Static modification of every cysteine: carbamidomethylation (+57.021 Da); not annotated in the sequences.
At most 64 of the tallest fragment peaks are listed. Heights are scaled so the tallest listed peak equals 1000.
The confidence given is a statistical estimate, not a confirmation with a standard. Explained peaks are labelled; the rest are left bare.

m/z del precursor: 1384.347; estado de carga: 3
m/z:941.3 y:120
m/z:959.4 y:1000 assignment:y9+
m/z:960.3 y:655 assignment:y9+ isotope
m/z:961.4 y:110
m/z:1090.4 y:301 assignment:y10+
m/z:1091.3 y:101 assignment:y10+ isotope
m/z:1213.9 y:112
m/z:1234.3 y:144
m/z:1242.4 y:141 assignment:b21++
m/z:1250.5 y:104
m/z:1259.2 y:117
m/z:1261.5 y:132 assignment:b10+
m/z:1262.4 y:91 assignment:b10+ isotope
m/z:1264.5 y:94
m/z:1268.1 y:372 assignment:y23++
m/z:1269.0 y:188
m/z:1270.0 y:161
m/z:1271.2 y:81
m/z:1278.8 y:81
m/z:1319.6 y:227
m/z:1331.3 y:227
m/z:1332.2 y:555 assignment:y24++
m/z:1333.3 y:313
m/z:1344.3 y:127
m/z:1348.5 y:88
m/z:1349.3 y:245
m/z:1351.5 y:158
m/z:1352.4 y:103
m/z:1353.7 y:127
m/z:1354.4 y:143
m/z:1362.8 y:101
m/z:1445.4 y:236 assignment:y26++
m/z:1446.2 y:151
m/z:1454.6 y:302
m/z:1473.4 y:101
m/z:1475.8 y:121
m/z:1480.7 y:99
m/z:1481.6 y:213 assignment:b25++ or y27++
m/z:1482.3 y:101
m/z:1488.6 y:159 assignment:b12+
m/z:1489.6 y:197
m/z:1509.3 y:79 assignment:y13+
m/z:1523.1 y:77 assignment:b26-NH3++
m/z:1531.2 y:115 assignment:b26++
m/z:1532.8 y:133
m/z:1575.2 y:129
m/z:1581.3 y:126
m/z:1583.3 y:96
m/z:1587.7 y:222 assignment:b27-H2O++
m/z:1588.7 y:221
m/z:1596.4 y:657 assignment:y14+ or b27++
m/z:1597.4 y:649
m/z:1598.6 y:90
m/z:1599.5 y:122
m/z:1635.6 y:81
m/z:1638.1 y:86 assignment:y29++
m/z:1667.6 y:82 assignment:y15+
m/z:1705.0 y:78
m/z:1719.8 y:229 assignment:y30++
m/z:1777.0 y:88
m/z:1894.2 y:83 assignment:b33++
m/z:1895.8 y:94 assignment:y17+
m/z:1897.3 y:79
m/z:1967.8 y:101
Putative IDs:
- TQLEQLYQWAQVKPNSNQVN[+0.9840]LASCCVMPPDLTAFAK	0.40
- TQLEQLYQWAQVKPNSN[+0.9840]QVNLASCCVMPPDLTAFAK	0.15
- TQLEQLYQWAQVKPN[+0.9840]SNQVNLASCCVMPPDLTAFAK	0.15
- TQLEQLYQWAQVKPNSNQ[+0.9840]VNLASCCVMPPDLTAFAK	0.10
Positional isomers that this scan does not fully resolve.

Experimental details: Cleaved with trypsin. Method used for fragmentation: CID. Fragment masses are of low resolution, good to about 0.5 m/z.